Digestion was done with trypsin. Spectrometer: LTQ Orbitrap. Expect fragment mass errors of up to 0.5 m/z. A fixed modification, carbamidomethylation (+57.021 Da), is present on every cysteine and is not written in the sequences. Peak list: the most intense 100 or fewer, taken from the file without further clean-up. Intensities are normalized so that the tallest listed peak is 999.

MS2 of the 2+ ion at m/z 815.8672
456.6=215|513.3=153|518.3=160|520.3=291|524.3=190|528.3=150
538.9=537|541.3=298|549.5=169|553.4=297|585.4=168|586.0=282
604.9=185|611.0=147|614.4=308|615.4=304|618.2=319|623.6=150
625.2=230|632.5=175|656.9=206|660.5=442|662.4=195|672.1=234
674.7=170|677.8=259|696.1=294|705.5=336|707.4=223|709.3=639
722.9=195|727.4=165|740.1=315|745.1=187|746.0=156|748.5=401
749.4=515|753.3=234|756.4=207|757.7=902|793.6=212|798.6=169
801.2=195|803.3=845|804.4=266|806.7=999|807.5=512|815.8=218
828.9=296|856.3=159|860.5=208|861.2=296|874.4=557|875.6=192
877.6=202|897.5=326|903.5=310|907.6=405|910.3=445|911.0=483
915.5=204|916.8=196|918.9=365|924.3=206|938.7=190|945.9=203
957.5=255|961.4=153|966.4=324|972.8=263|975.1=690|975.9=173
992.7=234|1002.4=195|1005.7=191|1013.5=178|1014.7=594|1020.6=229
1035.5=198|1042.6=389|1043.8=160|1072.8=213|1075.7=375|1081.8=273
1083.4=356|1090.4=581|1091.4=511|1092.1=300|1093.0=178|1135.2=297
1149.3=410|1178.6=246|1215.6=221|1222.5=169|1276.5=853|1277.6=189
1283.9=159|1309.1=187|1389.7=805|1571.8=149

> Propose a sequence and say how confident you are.
LQIWDTAGQES(+79.97)FR 99%

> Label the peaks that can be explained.
513.3 is a4, 520.3 is y4-H3PO4, 524.3 is b4-NH3, 541.3 is b4, 618.2 is y4, 803.3 is y6, 804.4 is y6 iso1, 806.7 is parent-H2O^2, 874.4 is y7, 1013.5 is b9, 1090.4 is y9, 1178.6 is y10-H3PO4, 1276.5 is y10, 1277.6 is y10 iso1, 1389.7 is y11

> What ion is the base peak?
m/z 806.7 corresponds to parent-H2O^2, i.e. the whole peptide after loss of water.